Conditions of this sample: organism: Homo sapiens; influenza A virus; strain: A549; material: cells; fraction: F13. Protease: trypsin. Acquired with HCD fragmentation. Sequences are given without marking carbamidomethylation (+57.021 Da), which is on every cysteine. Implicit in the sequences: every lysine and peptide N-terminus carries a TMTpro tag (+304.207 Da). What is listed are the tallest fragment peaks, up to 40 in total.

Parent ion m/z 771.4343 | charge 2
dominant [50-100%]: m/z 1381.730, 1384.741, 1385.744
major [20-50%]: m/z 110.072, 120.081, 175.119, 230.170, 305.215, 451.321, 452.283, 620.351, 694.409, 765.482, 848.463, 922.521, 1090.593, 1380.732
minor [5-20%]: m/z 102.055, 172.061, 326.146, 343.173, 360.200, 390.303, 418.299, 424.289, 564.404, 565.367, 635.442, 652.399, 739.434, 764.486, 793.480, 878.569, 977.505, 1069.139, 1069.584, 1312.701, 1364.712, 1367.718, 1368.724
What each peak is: y1 at 175.119; y3 at 360.200; y5 at 620.351; y7 at 848.463; y8 at 977.505; y9 at 1090.593; b1 at 452.283; b2 at 565.367; b3 at 694.409; b4 at 793.480; b5 at 922.521; b6 at 1069.584; y3-NH3 at 343.173; a1 at 424.289; a4 at 765.482; immonium E at 102.055; immonium F at 120.081; whole tag at 305.215
Ranking: {"FLEVEFLGQR": 0.99}
Modified residues: only the fixed ones
Formula: C66[13C]7H113N15[15N]2O19
Theoretical neutral mass: 1540.8574 Da
Precursor mass error: -2.2 ppm
Share of listed intensity explained: 43%
Bonds covered: 8 of 9
Protein: Isoform 2 of SWI/SNF-related matrix-associated actin-dependent regulator of chromatin subfamily A member 1 (SMARCA1, P28370-1)
Residues: 545-554
Stretches of unproven order: G8-Q9